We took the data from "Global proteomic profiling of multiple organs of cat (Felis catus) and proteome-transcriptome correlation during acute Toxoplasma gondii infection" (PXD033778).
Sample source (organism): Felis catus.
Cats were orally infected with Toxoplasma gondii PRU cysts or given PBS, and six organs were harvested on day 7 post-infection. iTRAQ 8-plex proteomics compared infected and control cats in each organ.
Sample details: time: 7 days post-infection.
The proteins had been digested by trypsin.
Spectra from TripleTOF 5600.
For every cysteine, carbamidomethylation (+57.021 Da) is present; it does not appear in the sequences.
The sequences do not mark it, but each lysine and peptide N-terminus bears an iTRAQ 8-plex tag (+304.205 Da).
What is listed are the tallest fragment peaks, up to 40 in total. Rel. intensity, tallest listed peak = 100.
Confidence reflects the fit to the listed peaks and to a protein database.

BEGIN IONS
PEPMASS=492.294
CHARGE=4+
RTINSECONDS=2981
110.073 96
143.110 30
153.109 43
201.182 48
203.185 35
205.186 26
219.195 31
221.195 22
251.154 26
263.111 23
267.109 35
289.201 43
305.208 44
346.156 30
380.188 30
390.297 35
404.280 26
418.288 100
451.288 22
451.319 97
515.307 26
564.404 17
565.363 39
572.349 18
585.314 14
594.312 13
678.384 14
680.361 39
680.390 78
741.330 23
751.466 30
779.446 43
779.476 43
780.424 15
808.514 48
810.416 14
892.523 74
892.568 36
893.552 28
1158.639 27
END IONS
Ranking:
1. LFDVLHEPFLK (0.99)
Mods: only the fixed ones; Elemental formula: C81[13C]14H148N20[15N]2O22; Share of listed intensity explained: 38%; Cleavages seen: 7 of 10; Protein: ERCC1-like central domain-containing protein (ERCC1, A0ABI7YYU2); Protein positions: 293-303; Protein's organism: Felis catus; Neutral mass: 1965.147 Da
Annotation: 451.319: y1, 564.404: y2, 808.514: y4, 565.363: b2, 680.390: b3, 779.446: b4, 515.307: b6(2+), 1158.639: b7, 390.297: a1, 751.466: a4, 380.188: int. LHE, 110.073: H immonium